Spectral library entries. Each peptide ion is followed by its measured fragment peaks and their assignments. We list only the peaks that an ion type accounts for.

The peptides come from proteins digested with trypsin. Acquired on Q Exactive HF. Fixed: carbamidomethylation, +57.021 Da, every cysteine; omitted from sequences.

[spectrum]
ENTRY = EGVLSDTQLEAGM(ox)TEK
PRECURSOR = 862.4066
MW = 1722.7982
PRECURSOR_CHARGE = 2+
#mass	Int.	ion
129.102	30.3	y1-H2O
147.113	17.9	y1
169.060	20.4	b2-H2O
187.071	96.1	b2
201.123	10.9	LS internal
217.082	6.2	DT internal
230.112	5.9	TQ internal
258.144	24.3	a3
268.127	12.3	b3-H2O
286.138	100.0	b3
316.148	7.1	LSD internal
377.202	19.5	y3
381.210	6.2	b4-H2O
468.243	5.9	b5-H2O
517.257	28.5	y5-CH4SO
581.266	34.2	y5
588.298	33.8	y6-CH4SO
652.299	45.3	y6
717.336	25.9	y7-CH4SO
763.325	9.4	y7-H2O
781.338	39.5	y7
894.422	44.2	y8
958.480	8.5	y9-CH4SO
1022.484	8.1	y9
1123.525	19.8	y10
1174.554	23.2	y11-CH4SO
1238.550	21.5	y11
1261.592	47.5	y12-CH4SO
1325.585	38.5	y12
Estimated confidence: 0.99

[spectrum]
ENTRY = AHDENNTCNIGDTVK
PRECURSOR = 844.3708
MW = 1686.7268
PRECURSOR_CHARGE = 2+
#mass	Int.	ion
129.102	13.2	y1-H2O
130.086	14.1	y1-NH3
147.113	32.5	y1
181.108	24.5	a2
209.103	100.0	b2
246.181	7.3	y2
253.093	9.9	HD internal
306.118	10.5	b3-H2O
324.130	31.5	b3
347.227	7.7	y3
453.171	8.6	b4
519.278	32.2	y5
632.353	7.8	y6
942.335	7.7	b8
1007.472	9.9	y9
1056.379	7.4	b9
1479.639	14.0	y13
Estimated confidence: 0.99

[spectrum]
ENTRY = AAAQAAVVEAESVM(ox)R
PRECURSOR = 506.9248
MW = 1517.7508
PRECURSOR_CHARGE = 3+
#mass	Int.	ion
115.087	35.4	a2
143.081	71.9	b2
175.119	68.2	y1
214.118	22.1	b3
242.150	26.8	AAV internal
271.140	34.3	AAQ internal
322.154	12.0	y2
342.176	31.7	b4
357.224	11.9	y3-CH4SO
396.185	10.2	b5-NH3
413.212	28.1	b5
421.221	13.2	y3
444.255	89.4	y4-CH4SO
484.252	54.2	b6
573.298	63.6	y5-CH4SO
583.319	31.1	b7
637.294	35.6	y5
644.335	100.0	y6-CH4SO
708.337	42.7	y6
773.375	66.1	y7-CH4SO
837.376	34.4	y7
872.444	25.3	y8-CH4SO
Estimated confidence: 0.99